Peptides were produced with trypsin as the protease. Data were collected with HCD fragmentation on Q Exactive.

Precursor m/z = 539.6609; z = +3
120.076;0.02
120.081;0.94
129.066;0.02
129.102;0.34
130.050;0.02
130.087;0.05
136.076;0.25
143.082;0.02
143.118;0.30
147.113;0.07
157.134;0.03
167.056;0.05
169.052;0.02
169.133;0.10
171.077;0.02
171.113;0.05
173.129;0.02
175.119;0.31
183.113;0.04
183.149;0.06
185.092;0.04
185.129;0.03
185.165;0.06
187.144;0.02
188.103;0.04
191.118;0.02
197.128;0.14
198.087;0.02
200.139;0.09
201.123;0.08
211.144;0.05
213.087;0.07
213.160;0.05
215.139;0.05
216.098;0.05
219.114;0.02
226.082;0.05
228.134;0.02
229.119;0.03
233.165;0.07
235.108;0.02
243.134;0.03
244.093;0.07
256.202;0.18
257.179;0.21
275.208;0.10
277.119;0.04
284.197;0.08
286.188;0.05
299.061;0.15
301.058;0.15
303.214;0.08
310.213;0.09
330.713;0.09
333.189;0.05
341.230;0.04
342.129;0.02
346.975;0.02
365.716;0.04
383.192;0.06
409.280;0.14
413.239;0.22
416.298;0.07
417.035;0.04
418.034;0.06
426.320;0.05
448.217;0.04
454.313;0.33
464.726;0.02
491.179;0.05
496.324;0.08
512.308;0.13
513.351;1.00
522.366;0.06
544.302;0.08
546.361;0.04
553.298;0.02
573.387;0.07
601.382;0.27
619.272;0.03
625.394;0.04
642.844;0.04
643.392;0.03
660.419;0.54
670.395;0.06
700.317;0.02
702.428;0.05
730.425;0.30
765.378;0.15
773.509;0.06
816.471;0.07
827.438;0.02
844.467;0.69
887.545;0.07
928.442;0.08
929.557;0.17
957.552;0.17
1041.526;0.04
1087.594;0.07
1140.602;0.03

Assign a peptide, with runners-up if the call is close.
#1 RLALFENIFPIKR	0.99

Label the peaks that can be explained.
513.35 [y4], 120.08 [imm(F)], 844.47 [b7], 660.42 [y5], 454.31 [b4], 175.12 [y1], 730.43 [b6], 601.38 [b5], 257.18 [y4^2], 929.56 [a8], 957.55 [b8], 200.14 [y3-NH3^2], 330.71 [y5^2], 303.21 [y2], 496.32 [y4-NH3], 544.30 [b9-NH3^2], 887.55 [y7], 416.30 [y3], 1087.59 [b9-NH3], 244.09 [int. EN], 573.39 [a5], 816.47 [a7], 183.15 [int. PI-CO], 773.51 [y6], 216.10 [int. EN-CO], 226.08 [int. EN-H2O], 426.32 [a4], 211.14 [int. PI], 286.19 [y2-NH3], 702.43 [a6], 365.72 [b6^2], 341.23 [b3], 277.12 [int. FE], 185.13 [int. LA], 157.13 [int. LA-CO], 643.39 [y5-NH3], 228.13 [int. NI], 827.44 [b7-NH3]

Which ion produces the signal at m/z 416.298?
The identity of the m/z 416.298 peak is y3: the last 3 residues (IKR), charge 1+.

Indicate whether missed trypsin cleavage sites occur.
2, namely after R1 and K12.